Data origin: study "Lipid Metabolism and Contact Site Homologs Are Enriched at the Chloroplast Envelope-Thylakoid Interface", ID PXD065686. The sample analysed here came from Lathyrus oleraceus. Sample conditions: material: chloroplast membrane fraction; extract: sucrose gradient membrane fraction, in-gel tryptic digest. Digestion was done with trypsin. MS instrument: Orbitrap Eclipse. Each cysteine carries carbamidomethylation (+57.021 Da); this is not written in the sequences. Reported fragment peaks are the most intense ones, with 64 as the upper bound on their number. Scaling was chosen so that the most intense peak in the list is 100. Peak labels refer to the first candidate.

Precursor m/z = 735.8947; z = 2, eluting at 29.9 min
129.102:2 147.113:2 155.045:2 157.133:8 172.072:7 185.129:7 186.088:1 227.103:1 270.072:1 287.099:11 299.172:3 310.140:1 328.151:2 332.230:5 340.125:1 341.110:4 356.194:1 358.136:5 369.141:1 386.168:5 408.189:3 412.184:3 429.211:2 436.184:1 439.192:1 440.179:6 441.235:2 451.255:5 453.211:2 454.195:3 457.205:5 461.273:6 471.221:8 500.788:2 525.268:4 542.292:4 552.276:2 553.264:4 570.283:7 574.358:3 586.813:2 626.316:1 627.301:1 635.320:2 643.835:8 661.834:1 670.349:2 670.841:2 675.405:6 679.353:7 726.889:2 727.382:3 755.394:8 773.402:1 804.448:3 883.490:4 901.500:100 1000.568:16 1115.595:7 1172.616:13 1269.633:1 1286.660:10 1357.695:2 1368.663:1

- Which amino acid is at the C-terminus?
  That is lysine (K).

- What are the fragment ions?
  147.113 y1 +K | 332.230 y3 +GK | 461.273 y4 +E | 574.358 y5 +I | 675.405 y6 +T | 804.448 y7 +E | 901.500 y8 +P | 451.255 y8^2+ | 1000.568 y9 +V | 500.788 y9^2+ | 1115.595 y10 +D | 1172.616 y11 +G | 586.813 y11^2+ | 1286.660 y12 +N | 643.835 y12^2+ | 1357.695 y13 +A | 679.353 y13^2+ | 185.129 b2 +IA | 299.172 b3 +N | 356.194 b4 +G | 471.221 b5 +D | 129.102 y1-H2O | 883.490 y8-H2O | 1269.633 y12-NH3 | 635.320 y12-NH3^2+ | 670.349 y13-H2O^2+ | 670.841 y13-NH3^2+ | 453.211 b5-H2O | 454.195 b5-NH3 | 552.276 b6-H2O | 553.264 b6-NH3 | 157.133 a2 | 726.889 p-H2O^2+ | 727.382 p-NH3^2+ | 172.072 int(NG) | 186.088 int(AN) | 227.103 int(PE) | 287.099 int(NGD) | 310.140 int(PET-H2O) | 328.151 int(PET) | 358.136 int(ANGD) | 386.168 int(NGDV) | 441.235 int(PETI) | 627.301 int(PETIEG)

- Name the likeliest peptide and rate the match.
  IANGDVPETIEGKK
Probability correct: 99%

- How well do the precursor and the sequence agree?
  Theory gives m/z 735.8936; the error is then +1.5 ppm.

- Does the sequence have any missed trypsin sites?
  The peptide has 1, after K13.

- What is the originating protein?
  Chaperone protein ClpC, chloroplastic (P35100, Pisum sativum), residues 317 to 330 (not unique: other genes encoding it, 2).

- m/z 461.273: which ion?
  Peak at m/z 461.273, assigned y4: the last 4 residues (EGKK), charge 1+.